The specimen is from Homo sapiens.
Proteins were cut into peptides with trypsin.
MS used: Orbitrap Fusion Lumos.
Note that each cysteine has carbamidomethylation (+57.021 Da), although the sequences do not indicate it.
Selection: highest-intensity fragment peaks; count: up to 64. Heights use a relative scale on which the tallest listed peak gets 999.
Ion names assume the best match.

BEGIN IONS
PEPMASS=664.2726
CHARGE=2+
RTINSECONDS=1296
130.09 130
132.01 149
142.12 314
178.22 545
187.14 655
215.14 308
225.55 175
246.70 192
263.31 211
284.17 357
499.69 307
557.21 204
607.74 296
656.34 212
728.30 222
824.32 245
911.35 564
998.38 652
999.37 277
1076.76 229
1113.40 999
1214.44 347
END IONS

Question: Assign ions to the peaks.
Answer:
y2 284.17
y6 824.32
y7 911.35
y8 998.38
y8++ 499.69
y9 1113.40
y9++ 557.21
y10 1214.44
y10++ 607.74
b2 215.14
y1-NH3 130.09
a2 187.14

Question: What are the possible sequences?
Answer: LTDSSCCGYHK (firm)